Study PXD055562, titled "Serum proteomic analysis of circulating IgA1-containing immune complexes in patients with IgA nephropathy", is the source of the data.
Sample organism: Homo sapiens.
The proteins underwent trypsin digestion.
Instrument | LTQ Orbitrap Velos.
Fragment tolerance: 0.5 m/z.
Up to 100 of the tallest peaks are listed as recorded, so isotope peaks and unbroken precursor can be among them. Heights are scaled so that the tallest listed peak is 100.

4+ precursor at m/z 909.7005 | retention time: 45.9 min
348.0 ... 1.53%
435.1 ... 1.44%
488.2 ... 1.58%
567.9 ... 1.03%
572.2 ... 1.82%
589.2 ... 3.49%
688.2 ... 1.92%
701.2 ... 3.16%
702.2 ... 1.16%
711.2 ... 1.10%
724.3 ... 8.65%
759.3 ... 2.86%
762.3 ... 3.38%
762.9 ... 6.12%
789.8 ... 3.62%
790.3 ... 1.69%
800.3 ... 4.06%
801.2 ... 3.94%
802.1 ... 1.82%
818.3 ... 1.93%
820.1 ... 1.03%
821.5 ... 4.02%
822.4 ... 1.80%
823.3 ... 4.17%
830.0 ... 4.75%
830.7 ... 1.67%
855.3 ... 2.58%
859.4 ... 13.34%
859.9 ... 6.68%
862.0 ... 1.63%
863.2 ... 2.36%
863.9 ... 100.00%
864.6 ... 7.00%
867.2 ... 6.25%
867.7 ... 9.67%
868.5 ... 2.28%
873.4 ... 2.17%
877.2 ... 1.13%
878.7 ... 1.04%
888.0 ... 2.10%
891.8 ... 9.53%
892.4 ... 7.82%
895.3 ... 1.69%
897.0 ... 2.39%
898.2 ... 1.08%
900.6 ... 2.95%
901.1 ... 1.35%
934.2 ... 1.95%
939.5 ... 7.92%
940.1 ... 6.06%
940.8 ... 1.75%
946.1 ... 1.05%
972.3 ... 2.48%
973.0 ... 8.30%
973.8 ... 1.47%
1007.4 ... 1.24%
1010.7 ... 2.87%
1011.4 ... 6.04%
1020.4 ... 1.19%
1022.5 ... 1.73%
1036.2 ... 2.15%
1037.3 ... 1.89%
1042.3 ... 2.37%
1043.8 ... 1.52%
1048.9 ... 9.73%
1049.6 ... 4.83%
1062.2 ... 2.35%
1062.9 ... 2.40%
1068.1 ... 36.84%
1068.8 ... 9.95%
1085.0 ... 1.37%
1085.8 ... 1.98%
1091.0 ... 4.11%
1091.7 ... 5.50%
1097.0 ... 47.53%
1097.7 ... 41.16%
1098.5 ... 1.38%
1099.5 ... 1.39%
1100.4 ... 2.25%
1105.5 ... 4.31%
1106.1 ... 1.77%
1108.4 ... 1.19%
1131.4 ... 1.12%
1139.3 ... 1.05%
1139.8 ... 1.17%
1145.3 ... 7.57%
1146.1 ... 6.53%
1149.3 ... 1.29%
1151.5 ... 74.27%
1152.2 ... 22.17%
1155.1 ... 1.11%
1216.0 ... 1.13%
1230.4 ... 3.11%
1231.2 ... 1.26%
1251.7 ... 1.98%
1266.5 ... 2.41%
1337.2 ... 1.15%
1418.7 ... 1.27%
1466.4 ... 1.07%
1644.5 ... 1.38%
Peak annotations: 701.2 is y5, 800.3 is y6, 821.5 is y14++, 830.0 is y21+++, 867.7 is y22+++, 1048.9 is y27+++, 1097.0 is y29+++, 1151.5 is y30+++, 891.8 is b25+++, 589.2 is b6-NH3, 724.3 is y18+++ or y12++, 1068.1 is y28+++ or b29+++, 702.2 is y5 isotope
Best candidate: ALYSGNDVTDISDDRFPKPPEIANGYVEHLFR
Assignment confidence: 99%
Modified residues: none
Formula: C163H243N43O52
Calculated mass: 3634.7692 Da
Precursor mass error: +1.0 ppm
Share of listed intensity explained: 35%
Cleavages seen: 9 of 31
Protein's organism: Homo sapiens
Residues the ladder does not order: A1-L2, S4-G5, N6-D10, S12-K18, P19-G25, E28-R32